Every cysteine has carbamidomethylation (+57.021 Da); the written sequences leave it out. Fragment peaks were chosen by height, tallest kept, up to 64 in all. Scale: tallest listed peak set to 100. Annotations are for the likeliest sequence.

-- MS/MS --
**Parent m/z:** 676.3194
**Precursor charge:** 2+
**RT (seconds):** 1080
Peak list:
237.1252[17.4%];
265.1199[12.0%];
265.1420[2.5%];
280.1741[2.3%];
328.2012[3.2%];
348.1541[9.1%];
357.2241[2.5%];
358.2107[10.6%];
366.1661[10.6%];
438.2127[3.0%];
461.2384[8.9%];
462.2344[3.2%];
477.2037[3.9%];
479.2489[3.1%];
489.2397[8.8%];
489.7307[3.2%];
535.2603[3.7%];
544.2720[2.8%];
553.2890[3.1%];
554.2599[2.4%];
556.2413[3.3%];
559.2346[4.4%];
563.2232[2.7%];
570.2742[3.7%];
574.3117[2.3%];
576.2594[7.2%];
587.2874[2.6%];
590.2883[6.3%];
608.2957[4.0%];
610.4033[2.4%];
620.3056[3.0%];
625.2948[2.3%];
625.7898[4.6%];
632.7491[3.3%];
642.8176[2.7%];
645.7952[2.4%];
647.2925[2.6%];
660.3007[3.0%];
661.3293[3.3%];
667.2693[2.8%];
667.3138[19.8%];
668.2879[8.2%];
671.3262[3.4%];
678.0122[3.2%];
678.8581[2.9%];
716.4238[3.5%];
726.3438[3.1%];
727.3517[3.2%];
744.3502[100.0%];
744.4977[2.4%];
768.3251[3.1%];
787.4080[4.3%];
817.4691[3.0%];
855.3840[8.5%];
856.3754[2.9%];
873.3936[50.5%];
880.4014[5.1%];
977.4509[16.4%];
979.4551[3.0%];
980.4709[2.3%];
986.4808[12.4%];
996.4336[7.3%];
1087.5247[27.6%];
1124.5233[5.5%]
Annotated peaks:
ion	m/z
a2	237.1252
b2	265.1199
b3-H2O	348.1541
b3	366.1661
b4-H2O	461.2384
b4	479.2489
y10-H2O^2	535.2603
y10^2	544.2720
y5-NH3	559.2346
y5	576.2594
b5-H2O	590.2883
b5	608.2957
y11^2	625.7898
y6	647.2925
p-H2O^2	667.3138
y7-H2O	726.3438
y7	744.3502
y8-H2O	855.3840
y8-NH3	856.3754
y8	873.3936
y9	986.4808
y10	1087.5247
Top hit: TYTIEPAQDGEK
Est. probability: 99%
Mass error: -4.5 ppm | Share of listed intensity explained: 66% | Bonds covered: 7 of 11 | Measured neutral mass: 1350.624 Da | Order taken from the database: Q8-K12

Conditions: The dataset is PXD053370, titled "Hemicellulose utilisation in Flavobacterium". The sample derives from Flavobacterium sp. F52. Conditions of this sample: strain: DSM2064 (UW101); material: whole cells; medium: minimal A medium with xyloglucan. Digestion: trypsin. For these measurements the instrument was Orbitrap Fusion.